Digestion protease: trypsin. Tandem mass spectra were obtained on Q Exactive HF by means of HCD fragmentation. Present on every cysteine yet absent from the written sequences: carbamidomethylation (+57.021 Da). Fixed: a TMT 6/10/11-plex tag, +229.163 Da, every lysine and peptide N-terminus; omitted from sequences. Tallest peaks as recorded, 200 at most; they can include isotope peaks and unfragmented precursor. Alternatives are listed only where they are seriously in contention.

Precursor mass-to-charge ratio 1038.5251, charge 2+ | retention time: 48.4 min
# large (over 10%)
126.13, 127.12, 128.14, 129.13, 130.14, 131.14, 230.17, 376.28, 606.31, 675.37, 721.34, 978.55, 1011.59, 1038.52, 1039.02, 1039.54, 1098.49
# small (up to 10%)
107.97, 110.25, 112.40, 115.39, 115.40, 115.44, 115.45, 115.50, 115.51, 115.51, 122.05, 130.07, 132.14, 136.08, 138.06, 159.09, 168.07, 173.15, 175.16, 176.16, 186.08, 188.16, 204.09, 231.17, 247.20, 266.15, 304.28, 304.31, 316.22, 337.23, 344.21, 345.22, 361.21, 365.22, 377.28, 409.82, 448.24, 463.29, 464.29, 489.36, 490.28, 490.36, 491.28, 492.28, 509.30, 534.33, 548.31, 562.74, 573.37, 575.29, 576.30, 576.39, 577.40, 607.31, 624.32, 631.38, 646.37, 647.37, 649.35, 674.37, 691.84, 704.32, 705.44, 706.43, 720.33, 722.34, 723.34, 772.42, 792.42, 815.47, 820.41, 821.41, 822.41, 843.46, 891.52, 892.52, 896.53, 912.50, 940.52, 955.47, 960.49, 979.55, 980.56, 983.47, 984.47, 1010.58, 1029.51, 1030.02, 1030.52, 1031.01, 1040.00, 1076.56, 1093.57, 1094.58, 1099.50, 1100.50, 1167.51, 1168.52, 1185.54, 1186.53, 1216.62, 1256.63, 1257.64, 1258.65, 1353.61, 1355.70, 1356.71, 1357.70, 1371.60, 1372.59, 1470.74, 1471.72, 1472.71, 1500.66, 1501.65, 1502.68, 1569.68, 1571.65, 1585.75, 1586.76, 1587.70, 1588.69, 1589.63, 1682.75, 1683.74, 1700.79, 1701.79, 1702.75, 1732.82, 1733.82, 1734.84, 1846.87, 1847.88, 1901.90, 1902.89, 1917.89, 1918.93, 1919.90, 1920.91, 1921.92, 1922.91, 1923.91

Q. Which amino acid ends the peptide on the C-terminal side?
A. K, lysine.

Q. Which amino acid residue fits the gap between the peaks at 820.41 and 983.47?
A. That is a gap of 163.06, so it matches tyrosine (Y) (residue mass 163.06).

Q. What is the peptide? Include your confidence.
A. {"NFDDVYDSWESIK": "99%"}

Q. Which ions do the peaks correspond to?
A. {"1039.02": "prec(2+) iso1", "1038.52": "prec(2+)", "721.34": "b_4", "376.28": "y_1", "130.14": "reporter ion", "131.14": "reporter ion", "230.17": "intact tag", "127.12": "reporter ion", "126.13": "reporter ion", "129.13": "reporter ion", "606.31": "b_3", "1098.49": "b_7", "128.14": "reporter ion", "978.55": "y_6", "576.39": "y_3", "979.55": "y_6 iso1", "1030.02": "prec-NH3(2+)", "344.21": "b_1", "1099.50": "b_7 iso1", "820.41": "b_5", "1355.70": "y_9", "1030.52": "prec-NH3(2+) iso1", "722.34": "b_4 iso1", "1470.74": "y_10", "1256.63": "y_8", "1029.51": "prec-H2O(2+)", "705.44": "y_4", "1356.71": "y_9 iso1", "489.36": "y_2", "607.31": "b_3 iso1", "1093.57": "y_7", "1257.64": "y_8 iso1", "983.47": "b_6", "1500.66": "b_10", "491.28": "b_2", "377.28": "y_1 iso1", "821.41": "b_5 iso1", "891.52": "y_5", "1185.54": "b_8", "1501.65": "b_10 iso1", "463.29": "a_2", "1588.69": "b_11 iso1", "1587.70": "b_11", "159.09": "W immonium", "1094.58": "y_7 iso1", "577.40": "y_3 iso1", "984.47": "b_6 iso1", "980.56": "y_6 iso2", "1733.82": "y_12 iso1", "1586.76": "y_11 iso1", "1585.75": "y_11", "1371.60": "b_9", "1100.50": "b_7 iso2", "1258.65": "y_8 iso2", "1701.79": "b_12 iso1", "1683.74": "b_12-NH3", "892.52": "y_5 iso1", "1357.70": "y_9 iso2", "231.17": "intact tag iso1", "1569.68": "b_11-H2O", "706.43": "y_4 iso1", "1700.79": "b_12", "490.36": "y_2 iso1", "316.22": "a_1", "1682.75": "b_12-H2O", "723.34": "b_4 iso2", "1732.82": "y_12", "464.29": "a_2 iso1", "132.14": "reporter ion iso1", "345.22": "b_1 iso1", "492.28": "b_2 iso1", "1167.51": "b_8-H2O", "704.32": "b_4-NH3", "1168.52": "b_8-H2O iso1", "822.41": "b_5 iso2", "1353.61": "b_9-H2O", "136.08": "Y immonium", "955.47": "a_6"}

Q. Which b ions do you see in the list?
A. b1, b2, b3, b4, b5, b6, b7, b8, b9, b10, b11 and b12.

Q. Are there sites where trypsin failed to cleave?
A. Zero.

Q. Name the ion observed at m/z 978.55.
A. The m/z 978.55 peak is y_6, meaning the last 6 residues (SWESIK), charge 1+.